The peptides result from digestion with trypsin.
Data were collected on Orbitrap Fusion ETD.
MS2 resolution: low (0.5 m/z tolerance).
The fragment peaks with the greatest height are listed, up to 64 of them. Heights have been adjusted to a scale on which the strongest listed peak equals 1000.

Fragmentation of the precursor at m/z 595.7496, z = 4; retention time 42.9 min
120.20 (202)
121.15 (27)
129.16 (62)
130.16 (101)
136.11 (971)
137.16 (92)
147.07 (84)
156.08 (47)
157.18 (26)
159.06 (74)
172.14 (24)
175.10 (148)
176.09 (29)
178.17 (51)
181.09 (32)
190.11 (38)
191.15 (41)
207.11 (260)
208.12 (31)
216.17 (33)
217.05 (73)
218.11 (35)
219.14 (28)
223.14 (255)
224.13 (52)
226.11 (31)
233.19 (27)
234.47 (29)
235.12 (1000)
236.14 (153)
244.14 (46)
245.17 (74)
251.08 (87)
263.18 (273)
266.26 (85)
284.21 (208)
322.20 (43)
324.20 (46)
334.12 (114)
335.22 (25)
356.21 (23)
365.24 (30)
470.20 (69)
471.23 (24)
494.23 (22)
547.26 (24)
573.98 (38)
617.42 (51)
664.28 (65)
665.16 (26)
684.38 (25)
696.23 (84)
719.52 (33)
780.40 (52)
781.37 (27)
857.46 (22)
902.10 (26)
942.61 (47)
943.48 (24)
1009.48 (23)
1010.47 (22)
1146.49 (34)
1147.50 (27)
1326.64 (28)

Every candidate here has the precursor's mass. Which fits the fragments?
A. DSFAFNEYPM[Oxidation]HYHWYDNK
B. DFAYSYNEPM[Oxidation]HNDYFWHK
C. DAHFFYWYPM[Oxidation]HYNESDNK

B: DFAYSYNEPM[Oxidation]HNDYFWHK. Count of matched b and y ions: 1 for A, 13 for B and 5 for C.

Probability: 99%
Assignments:
120.20	F immonium
129.16	y1-H2O
130.16	y1-NH3
136.11	Y immonium
147.07	y1
159.06	W immonium
235.12	a2
245.17	b2-H2O
263.18	b2
266.26	y2-H2O
284.21	y2
334.12	b3
470.20	y3
471.23	y3 13C
617.42	y4
696.23	y10^2
780.40	y5
781.37	y5 13C
942.61	y14^2
1009.48	y7
1146.49	y8
1147.50	y8 13C